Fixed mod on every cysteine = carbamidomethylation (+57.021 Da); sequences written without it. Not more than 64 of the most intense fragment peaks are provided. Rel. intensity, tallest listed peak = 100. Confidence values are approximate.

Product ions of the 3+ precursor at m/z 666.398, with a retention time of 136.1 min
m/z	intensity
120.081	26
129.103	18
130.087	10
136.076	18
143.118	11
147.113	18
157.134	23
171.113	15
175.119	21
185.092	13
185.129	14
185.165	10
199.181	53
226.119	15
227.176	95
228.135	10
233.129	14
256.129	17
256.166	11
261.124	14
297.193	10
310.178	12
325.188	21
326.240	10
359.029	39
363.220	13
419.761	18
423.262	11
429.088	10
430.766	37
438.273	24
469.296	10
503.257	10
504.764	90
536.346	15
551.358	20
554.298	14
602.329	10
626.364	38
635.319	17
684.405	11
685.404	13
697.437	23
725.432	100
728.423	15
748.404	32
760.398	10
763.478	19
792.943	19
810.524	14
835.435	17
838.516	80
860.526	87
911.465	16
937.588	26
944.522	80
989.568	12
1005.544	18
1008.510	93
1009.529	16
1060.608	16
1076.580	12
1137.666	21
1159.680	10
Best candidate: VRIEQVIVAEPGAVLLYK
How sure: very strong
Modified residues: none; Chemical formula: C93H157N23O25; Theoretical neutral mass: 1996.1721 Da; Backbone bonds with an ion: 11 of 17; From protein: Conserved oligomeric Golgi complex subunit 6 (COG6, Q9Y2V7); Location: 359-376; Species: Homo sapiens; Precursor neutral mass: 1996.172 Da; Order taken from the database: V1-Q5, G12-V14
Labelled peaks:
120.081	26	unassigned
129.103	18	y1-H2O+
130.087	10	y1-NH3+
136.076	18	immonium Y
143.118	11	unassigned
147.113	18	y1+
157.134	23	unassigned
171.113	15	unassigned
175.119	21	unassigned
185.092	13	unassigned
185.129	14	unassigned
185.165	10	unassigned
199.181	53	unassigned
226.119	15	internal-PGA
227.176	95	unassigned
228.135	10	internal-GAV
233.129	14	unassigned
256.129	17	unassigned
256.166	11	unassigned
261.124	14	unassigned
297.193	10	unassigned
310.178	12	y2+
325.188	21	internal-PGAV
326.240	10	unassigned
359.029	39	unassigned
363.220	13	b6++
419.761	18	b7++
423.262	11	y3+
429.088	10	unassigned
430.766	37	y8++
438.273	24	internal-PGAVL
469.296	10	b8++
503.257	10	unassigned
504.764	90	unassigned
536.346	15	y4+
551.358	20	internal-PGAVLL
554.298	14	unassigned
602.329	10	unassigned
626.364	38	b5+
635.319	17	unassigned
684.405	11	unassigned
685.404	13	unassigned
697.437	23	a6+
725.432	100	b6+
728.423	15	unassigned
748.404	32	unassigned
760.398	10	unassigned
763.478	19	y7+
792.943	19	unassigned
810.524	14	a7+
835.435	17	unassigned
838.516	80	b7+
860.526	87	y8+
911.465	16	unassigned
937.588	26	b8+
944.522	80	unassigned
989.568	12	y9+
1005.544	18	unassigned
1008.510	93	unassigned
1009.529	16	unassigned
1060.608	16	y10+
1076.580	12	unassigned
1137.666	21	b10+
1159.680	10	y11+

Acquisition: This sample is of Homo sapiens origin. Recorded for this sample: run type: fraction series; strain: HEK293; material: cells; dose: 250 µg peptide; fraction: 05. Proteins were proteolysed with trypsin. Tandem mass spectra were obtained by HCD.